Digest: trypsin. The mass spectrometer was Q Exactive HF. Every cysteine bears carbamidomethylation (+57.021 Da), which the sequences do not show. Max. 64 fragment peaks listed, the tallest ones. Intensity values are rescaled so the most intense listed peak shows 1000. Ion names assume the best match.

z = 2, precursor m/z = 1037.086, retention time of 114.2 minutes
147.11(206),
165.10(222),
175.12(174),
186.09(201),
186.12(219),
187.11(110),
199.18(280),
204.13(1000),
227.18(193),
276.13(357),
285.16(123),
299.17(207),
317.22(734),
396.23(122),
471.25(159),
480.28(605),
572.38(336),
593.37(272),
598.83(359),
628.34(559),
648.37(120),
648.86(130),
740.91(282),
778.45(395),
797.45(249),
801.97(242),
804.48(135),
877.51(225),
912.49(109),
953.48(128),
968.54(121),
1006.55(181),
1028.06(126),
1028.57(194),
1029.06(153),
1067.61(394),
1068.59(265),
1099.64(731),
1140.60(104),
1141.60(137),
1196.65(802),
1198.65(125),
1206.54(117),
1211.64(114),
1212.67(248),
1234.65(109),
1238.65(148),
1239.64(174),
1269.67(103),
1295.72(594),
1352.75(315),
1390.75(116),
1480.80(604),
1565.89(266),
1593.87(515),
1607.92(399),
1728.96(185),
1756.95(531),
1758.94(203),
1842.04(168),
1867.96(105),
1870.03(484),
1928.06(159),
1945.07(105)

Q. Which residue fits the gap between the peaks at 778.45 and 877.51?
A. The spacing comes out at 99.06. That corresponds to valine (V), residue mass 99.07.

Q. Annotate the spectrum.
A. y1 +K at 147.11, y2 +G at 204.13, y3 +L at 317.22, y4 +Y at 480.28, y5 +L at 593.37, y7 +GQ at 778.45, y8 +V at 877.51, y9 +E at 1006.55, y11 +EV at 1234.65, y12 +R at 1390.75, y14++ +LV at 801.97, b2 +II at 227.18, b4 +ED at 471.25, b8 at 968.54, b9 +V at 1067.61, b10 +E at 1196.65, b10++ at 598.83, b11 +V at 1295.72, b11++ at 648.37, b12 +G at 1352.75, b13 +Q at 1480.80, b13++ at 740.91, b14 +L at 1593.87, b14++ at 797.45, b15 +Y at 1756.95, b16 +L at 1870.03, y2-H2O at 186.12, y2-NH3 at 187.11, a2 at 199.18, a14 at 1565.89, a15 at 1728.96, a16 at 1842.04, precursor-H2O++ at 1028.06, precursor-NH3++ at 1028.57, int(GQ) at 186.09, int(VGQ) at 285.16, int(GQL) at 299.17, b11++ 13C at 648.86

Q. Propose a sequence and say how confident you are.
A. IIEDLVREVEVGQLYLGK
Estimated probability: 99%

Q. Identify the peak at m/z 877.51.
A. Identity of m/z 877.51: y8 - the last 8 residues (VGQLYLGK), charge 1+.